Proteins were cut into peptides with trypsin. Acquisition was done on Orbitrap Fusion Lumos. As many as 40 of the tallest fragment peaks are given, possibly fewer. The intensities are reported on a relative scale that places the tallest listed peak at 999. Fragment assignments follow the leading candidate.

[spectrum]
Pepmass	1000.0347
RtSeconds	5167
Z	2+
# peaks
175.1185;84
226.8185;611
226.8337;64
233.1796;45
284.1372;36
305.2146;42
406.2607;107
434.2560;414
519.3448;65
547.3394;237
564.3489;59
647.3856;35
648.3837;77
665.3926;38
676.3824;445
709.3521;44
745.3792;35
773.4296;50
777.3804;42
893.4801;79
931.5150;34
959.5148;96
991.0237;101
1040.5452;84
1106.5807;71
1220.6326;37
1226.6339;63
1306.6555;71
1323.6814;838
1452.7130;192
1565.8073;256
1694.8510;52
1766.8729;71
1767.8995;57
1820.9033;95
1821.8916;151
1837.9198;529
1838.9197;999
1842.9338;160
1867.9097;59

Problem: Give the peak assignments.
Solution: 175.12 (y1) | 564.35 (y4) | 665.39 (y5) | 893.48 (y7) | 1040.55 (y8) | 1226.63 (y9) | 1323.68 (y10) | 1452.71 (y11) | 1565.81 (y12) | 434.26 (b1) | 547.34 (b2) | 676.38 (b3) | 773.43 (b4) | 959.51 (b5) | 1106.58 (b6) | 1220.63 (b7) | 647.39 (y5-H2O) | 1306.66 (y10-NH3) | 406.26 (a1) | 519.34 (a2) | 648.38 (a3) | 931.52 (a5) | 991.02 (p-H2O^2) | 284.14 (internal PW) | 305.21 (tag ion)

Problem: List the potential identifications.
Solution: [+304.2071]-EIEPWFNNTYILR
Reliability: 99%

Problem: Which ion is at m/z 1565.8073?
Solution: Assignment for m/z 1565.8073: y12, i.e. the last 12 residues (IEPWFNNTYILR), charge 1+.

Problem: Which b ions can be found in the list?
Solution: b1, b2, b3, b4, b5, b6 and b7.

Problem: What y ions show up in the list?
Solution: y1, y4, y5, y7, y8, y9, y10, y11 and y12.